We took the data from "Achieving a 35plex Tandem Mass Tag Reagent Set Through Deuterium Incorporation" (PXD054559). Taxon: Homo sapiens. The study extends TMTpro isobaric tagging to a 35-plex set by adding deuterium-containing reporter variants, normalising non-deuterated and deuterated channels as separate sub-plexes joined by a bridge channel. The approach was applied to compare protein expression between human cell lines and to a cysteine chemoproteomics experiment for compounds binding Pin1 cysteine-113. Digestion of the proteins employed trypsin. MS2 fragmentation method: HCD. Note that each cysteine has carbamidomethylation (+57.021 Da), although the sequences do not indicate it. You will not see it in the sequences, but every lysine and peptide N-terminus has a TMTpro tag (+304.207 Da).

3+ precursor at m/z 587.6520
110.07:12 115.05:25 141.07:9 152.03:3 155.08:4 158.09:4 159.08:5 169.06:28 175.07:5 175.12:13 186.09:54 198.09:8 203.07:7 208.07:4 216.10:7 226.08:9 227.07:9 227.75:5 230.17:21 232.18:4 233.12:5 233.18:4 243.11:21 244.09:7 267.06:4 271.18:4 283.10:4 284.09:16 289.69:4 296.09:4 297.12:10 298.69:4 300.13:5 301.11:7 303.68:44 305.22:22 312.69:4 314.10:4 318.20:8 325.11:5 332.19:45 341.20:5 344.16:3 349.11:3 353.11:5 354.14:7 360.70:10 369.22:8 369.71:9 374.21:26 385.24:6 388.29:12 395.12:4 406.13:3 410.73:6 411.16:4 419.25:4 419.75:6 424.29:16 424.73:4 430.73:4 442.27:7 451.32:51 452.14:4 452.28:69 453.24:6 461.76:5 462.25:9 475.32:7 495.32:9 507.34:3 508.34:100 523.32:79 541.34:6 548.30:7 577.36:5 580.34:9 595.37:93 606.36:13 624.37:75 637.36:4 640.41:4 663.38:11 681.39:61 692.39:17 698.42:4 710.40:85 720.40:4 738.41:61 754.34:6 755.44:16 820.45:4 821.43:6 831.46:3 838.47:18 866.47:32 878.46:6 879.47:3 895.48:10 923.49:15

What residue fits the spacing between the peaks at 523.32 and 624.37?
The two peaks differ by 101.05; this matches threonine (T), residue mass 101.05.

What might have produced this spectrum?
FATGGQGQDSGK (almost certain, 99%)

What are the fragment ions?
[(115.05, "internal GG"), (141.07, "internal TG-H2O"), (158.09, "internal GQ-CO"), (159.08, "internal TG"), (175.07, "internal DS-CO"), (186.09, "internal GQ"), (198.09, "internal TGG-H2O"), (203.07, "internal DS"), (216.10, "internal TGG"), (243.11, "internal GGQ"), (244.09, "internal QD"), (300.13, "internal GGQG"), (301.11, "internal GQD"), (305.22, "whole tag"), (344.16, "internal TGGQ"), (410.73, "y5-H2O++"), (424.29, "a1"), (451.32, "y1"), (452.28, "b1"), (495.32, "a2"), (508.34, "y2"), (523.32, "b2"), (577.36, "y3-H2O"), (595.37, "y3"), (606.36, "b3-H2O"), (624.37, "b3"), (663.38, "b4-H2O"), (681.39, "b4"), (692.39, "y4-H2O"), (710.40, "y4"), (720.40, "b5-H2O"), (738.41, "b5"), (820.45, "y5-H2O"), (821.43, "y5-NH3"), (838.47, "a6"), (866.47, "b6"), (878.46, "y6-NH3"), (895.48, "y6"), (923.49, "b7")]